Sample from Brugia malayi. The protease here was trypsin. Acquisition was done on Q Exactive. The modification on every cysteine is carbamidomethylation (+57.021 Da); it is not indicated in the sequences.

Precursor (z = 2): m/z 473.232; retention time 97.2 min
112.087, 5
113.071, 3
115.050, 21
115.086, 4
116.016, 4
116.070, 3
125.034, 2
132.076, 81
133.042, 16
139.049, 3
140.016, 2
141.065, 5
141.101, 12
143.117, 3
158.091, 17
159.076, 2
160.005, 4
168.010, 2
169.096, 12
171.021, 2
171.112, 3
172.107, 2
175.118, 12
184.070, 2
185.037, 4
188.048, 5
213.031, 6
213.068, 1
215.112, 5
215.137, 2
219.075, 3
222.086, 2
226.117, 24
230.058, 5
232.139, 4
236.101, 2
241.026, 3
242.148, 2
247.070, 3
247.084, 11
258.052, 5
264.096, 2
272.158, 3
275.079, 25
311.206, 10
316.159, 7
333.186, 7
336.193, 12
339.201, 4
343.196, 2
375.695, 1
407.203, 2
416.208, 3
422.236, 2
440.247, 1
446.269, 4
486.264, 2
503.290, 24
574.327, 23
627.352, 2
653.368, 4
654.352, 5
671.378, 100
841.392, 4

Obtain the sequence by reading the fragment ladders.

The precursor at m/z 473.232 with charge 2+ has a neutral mass of 944.449 Da.

y series | from C-terminus | start H2O + H+ (19.018):
y1 175.118: +156.100 = R
y2 232.139: +57.021 = G
y3 333.186: +101.047 = T
y4 446.269: +113.083 = L/I
y5 503.290: +57.021 = G
y6 574.327: +71.037 = A
y7 671.378: +97.051 = P
Taking the last y ion from MH+ leaves 274.08 = a gap that could be C(+57.02) + N

These singly charged ions give only part of the sequence: [274.08 Da]PAGLTGR. Each L may be isoleucine.

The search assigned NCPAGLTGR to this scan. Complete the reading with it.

The gap of 274.08 is NC[Carbamidomethyl], calculated 274.074.
Calculated mass 944.450 Da; observed 944.449 Da.

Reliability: high
Assignments: {"112.087": "immonium R-NH3", "133.042": "immonium C(cam)", "141.065": "int. TG-H2O", "141.101": "int. PA-CO", "143.117": "int. GL-CO", "158.091": "y1-NH3", "159.076": "int. TG", "169.096": "int. PA", "171.112": "int. GL", "175.118": "y1", "215.112": "y2-NH3", "215.137": "int. LT", "226.117": "int. PAG", "232.139": "y2", "242.148": "int. AGL", "247.084": "a2", "258.052": "b2-NH3", "272.158": "int. GLT", "275.079": "b2", "316.159": "y3-NH3", "333.186": "y3", "336.193": "y7(2+)", "339.201": "int. PAGL", "343.196": "int. AGLT", "407.203": "y8-H2O(2+)", "416.208": "y8(2+)", "440.247": "int. PAGLT", "446.269": "y4", "486.264": "y5-NH3", "503.290": "y5", "574.327": "y6", "653.368": "y7-H2O", "654.352": "y7-NH3", "671.378": "y7"}